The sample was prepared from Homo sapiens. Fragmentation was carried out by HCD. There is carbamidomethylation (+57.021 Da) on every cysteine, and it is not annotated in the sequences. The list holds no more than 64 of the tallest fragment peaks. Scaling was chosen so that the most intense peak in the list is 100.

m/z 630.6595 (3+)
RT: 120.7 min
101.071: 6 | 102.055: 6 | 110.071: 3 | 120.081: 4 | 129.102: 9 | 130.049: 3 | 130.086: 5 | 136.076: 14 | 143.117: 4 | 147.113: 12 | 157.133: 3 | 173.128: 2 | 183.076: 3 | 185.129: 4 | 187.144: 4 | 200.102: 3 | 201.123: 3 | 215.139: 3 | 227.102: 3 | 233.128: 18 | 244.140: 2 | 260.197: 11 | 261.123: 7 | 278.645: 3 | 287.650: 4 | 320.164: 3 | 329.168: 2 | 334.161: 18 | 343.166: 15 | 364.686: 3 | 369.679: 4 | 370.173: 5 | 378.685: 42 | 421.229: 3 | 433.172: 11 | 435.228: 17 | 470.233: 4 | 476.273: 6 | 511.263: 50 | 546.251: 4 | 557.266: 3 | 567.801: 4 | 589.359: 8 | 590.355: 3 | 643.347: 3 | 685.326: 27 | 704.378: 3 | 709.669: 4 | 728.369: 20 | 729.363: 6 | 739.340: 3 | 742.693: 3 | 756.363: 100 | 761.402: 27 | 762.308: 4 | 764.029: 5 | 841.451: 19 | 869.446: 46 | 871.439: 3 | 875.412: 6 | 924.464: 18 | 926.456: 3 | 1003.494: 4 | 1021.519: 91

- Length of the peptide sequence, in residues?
  Number of residues: 17.

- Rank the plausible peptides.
  SRPESQALPYGDISELK, 0.99

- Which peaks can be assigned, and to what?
  101.071: Q immonium | 102.055: E immonium | 129.102: y1-H2O | 130.086: y1-NH3 | 136.076: Y immonium | 147.113: y1 | 157.133: internal AL-CO | 173.128: internal IS-CO | 185.129: internal AL | 200.102: internal QA | 201.123: internal IS | 227.102: internal PE | 233.128: internal PY-CO | 244.140: b2 | 260.197: y2 | 261.123: internal PY | 334.161: b6-H2O++ | 343.166: b6++ | 369.679: b7-H2O++ | 370.173: b7-NH3++ | 378.685: b7++ | 433.172: internal PYGD | 435.228: b8++ | 470.233: b4 | 476.273: y4 | 511.263: y9++ | 546.251: internal PYGDI | 557.266: b5 | 567.801: y10++ | 589.359: y5 | 685.326: b6 | 704.378: y6 | 728.369: a7 | 739.340: b7-NH3 | 756.363: b7 | 761.402: y7 | 841.451: a8 | 869.446: b8 | 924.464: y8 | 1021.519: y9

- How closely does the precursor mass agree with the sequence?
  The m/z should be 630.6583 in theory, so the error is +1.9 ppm.

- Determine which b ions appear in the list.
  b2, b4, b5, b6, b7 and b8.